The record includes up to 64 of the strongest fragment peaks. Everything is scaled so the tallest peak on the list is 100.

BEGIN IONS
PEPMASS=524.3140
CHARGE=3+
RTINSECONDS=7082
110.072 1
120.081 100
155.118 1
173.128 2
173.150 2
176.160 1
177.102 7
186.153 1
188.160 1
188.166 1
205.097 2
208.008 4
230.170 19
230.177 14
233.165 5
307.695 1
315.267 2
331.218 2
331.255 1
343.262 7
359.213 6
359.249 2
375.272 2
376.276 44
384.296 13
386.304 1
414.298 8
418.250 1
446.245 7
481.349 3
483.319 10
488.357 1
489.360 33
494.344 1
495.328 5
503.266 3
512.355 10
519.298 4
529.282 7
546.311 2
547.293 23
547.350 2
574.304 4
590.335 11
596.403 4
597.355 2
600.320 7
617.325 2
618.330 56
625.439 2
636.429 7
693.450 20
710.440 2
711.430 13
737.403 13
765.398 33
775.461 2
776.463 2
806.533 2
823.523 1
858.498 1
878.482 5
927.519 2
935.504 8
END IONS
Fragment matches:
y1+ +K(tmt)	376.28
y2+ +L	489.36
y3+ +F	636.43
y4+ +G	693.45
y5+ +L	806.53
b1+ +(tmt)-E	359.21
b2+ +S	446.25
b3+ +T	547.29
b4+ +A	618.33
b5+ +F	765.40
b6+ +L	878.48
b7+ +G	935.50
y1-NH3+	359.25
b3-H2O+	529.28
b4-H2O+	600.32
a1+	331.22
a2+	418.25
a3+	519.30
a4+	590.34
a5+	737.40
int GF-CO	177.10
int GF	205.10
Imm-F	120.08
cleaved tag	230.17
ID: (tmt)-ESTAFLGFLK(tmt) (very strong, 99%)
Chemical formula: C69[13C]8H121N13[15N]2O19
Share of listed intensity explained: 74%
Backbone bonds with an ion: 9 of 9
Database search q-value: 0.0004
Residues whose order the peaks leave open: none

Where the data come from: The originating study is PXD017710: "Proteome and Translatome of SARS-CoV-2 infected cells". The sample derives from Homo sapiens. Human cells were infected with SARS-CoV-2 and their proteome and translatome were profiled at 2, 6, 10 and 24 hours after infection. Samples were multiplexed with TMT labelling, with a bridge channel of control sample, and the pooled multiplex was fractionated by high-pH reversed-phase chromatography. Methanol/chloroform precipitation, urea lysis, LysC/trypsin digestion, C18 SepPak desalting, TMT labelling, pooling, high-pH reversed-phase fractionation (8 fractions); Q Exactive HF. Experimental condition: run type: fraction series; material: cells; fraction: 7. Protease used: trypsin. Fragmentation: HCD; instrument: Q Exactive HF.